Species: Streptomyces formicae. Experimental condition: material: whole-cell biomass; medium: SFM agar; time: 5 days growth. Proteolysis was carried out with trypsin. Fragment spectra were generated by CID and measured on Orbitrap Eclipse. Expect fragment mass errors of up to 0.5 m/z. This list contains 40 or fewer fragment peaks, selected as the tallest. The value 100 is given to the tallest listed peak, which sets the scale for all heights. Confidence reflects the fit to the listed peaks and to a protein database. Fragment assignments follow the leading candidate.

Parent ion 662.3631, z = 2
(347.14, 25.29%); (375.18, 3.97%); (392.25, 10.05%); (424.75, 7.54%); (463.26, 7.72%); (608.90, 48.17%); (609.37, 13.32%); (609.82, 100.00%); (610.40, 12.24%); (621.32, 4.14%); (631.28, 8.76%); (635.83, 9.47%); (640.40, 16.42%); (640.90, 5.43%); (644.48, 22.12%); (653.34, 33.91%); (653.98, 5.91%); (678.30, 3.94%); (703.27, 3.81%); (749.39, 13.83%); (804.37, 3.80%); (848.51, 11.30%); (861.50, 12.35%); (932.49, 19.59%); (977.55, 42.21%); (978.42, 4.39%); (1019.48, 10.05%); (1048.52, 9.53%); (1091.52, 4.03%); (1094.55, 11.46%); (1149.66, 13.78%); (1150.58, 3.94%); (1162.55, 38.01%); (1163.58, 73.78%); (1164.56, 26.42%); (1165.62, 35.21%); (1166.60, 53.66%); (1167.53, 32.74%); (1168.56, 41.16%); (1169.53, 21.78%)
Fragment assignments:
* 347.14 = y3+
* 703.27 = y7+
* 804.37 = y8+
* 861.50 = y9+
* 932.49 = y10+
* 392.25 = b1+
* 463.26 = b2+
* 621.32 = b4+
* 678.30 = b5+
* 749.39 = b6+
* 848.51 = b7+
* 977.55 = b8+
* 1048.52 = b9+
* 1149.66 = b10+
* 653.34 = precursor-H2O++
* 978.42 = b8+ iso1
* 1150.58 = b10+ iso1
Ranked matches:
- [TMTpro]-SAGTGAVEATR: secure, 99%
Modified residues: a TMTpro tag on the N-terminus
Bond coverage: 10 of 10
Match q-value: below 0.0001
Protein match: Putative esterase (KY5_6090, A0A291QHS9)
Residues: 18-28
Species: Streptomyces formicae
Order not shown by the fragments: none